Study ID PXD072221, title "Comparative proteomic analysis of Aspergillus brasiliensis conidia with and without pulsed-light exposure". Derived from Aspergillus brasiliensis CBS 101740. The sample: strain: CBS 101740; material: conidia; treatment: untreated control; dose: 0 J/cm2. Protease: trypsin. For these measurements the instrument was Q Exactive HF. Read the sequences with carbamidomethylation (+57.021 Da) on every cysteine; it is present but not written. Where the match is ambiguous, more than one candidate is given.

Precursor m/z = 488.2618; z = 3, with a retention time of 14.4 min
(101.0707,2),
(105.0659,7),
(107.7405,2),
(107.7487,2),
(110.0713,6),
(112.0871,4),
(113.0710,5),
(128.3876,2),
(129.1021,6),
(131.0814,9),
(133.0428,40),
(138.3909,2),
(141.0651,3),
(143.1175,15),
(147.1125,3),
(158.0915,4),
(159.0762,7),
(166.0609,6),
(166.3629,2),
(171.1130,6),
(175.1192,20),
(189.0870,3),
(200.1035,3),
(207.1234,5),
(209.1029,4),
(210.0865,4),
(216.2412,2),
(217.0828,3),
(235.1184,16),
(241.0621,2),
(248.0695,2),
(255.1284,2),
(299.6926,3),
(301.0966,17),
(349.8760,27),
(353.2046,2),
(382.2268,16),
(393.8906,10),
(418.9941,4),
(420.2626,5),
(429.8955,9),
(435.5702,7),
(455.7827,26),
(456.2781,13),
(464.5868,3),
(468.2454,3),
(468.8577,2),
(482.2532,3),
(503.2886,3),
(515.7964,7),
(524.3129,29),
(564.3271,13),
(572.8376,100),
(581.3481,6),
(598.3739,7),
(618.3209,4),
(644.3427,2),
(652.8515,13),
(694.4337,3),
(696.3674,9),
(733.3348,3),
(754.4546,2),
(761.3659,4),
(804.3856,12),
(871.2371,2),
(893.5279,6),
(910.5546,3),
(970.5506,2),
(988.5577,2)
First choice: ASCPHAQIGPLRR - almost certain
Formula: C61H103N23O17S
Precursor error: +0.9 ppm
Intensity explained: 72%
Bond coverage: 8 of 12
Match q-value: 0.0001
Protein match: Uncharacterized protein (ASPBRDRAFT_193969, A0A1L9UUE7)
Protein positions: 448-460
Organism: Aspergillus brasiliensis
Stretches of unproven order: Q7-I8, G9-R12
Explained peaks: immonium Q = 101.0707 | immonium H = 110.0713 | immonium R-17 = 112.0871 | a2 = 131.0814 | immonium C(cam) = 133.0428 | b2-18 = 141.0651 | int IG-28 = 143.1175 | y1-17 = 158.0915 | b2 = 159.0762 | int IG = 171.1130 | y1 = 175.1192 | int AQ = 200.1035 | int PH-28 = 207.1234 | int HA = 209.1029 | int PH = 235.1184 | int SC = 248.0695 | y5(2+) = 299.6926 | b3-18 = 301.0966 | y10(3+) = 382.2268 | y7(2+) = 420.2626 | y11(3+) = 435.5702 | y8(2+) = 455.7827 | prec-18(3+) = 482.2532 | y9-17(2+) = 515.7964 | y9(2+) = 524.3129 | y10-17(2+) = 564.3271 | y10(2+) = 572.8376 | y5-17 = 581.3481 | y5 = 598.3739 | y11-17(2+) = 644.3427 | y11(2+) = 652.8515 | y6-17 = 694.4337 | y12(2+) = 696.3674 | y8-17 = 893.5279 | y8 = 910.5546